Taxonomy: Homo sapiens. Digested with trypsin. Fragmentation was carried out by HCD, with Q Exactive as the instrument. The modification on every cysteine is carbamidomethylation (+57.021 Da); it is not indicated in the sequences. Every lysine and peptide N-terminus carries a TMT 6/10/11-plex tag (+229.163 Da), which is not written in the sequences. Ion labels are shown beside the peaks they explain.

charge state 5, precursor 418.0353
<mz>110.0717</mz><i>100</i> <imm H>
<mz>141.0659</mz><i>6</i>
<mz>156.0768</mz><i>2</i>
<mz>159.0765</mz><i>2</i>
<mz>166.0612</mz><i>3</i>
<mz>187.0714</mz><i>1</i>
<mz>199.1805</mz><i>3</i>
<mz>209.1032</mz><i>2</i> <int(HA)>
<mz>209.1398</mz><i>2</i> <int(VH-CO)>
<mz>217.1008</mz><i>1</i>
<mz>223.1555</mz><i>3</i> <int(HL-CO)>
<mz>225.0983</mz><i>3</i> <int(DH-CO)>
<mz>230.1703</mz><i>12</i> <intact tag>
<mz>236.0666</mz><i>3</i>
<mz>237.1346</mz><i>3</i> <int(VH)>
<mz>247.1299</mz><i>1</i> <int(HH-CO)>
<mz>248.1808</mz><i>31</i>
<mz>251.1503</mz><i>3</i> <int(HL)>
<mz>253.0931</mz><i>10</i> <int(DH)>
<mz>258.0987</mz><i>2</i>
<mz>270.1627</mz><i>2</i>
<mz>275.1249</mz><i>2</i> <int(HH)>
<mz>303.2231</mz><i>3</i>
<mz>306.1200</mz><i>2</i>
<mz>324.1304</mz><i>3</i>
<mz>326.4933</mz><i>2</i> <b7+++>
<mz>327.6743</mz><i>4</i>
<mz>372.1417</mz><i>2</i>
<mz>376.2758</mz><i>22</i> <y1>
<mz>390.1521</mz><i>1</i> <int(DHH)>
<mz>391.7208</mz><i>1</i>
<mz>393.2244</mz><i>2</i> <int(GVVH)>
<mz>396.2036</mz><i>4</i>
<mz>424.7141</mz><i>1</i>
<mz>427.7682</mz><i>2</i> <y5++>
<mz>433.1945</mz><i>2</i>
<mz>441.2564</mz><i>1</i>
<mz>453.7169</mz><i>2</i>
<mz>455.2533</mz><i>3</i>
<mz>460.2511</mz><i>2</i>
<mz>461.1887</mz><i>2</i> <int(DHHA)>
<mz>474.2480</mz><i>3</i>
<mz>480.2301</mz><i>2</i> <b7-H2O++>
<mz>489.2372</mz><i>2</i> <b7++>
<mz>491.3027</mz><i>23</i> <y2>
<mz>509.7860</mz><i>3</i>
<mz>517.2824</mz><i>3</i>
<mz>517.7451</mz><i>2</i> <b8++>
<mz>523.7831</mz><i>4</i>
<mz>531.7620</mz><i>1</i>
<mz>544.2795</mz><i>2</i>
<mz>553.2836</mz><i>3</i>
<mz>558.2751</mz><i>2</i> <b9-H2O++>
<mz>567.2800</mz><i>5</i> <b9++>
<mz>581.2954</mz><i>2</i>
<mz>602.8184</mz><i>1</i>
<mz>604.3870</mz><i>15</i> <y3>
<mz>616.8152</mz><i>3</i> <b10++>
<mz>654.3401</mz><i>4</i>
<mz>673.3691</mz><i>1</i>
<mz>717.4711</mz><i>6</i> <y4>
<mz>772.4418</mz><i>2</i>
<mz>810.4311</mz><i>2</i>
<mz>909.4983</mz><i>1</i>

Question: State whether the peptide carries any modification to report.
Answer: Yep: deamidation on N7.

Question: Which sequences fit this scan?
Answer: ADHHATN[Deamidated]GVVHLIDK - 0.90

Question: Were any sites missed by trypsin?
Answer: None present.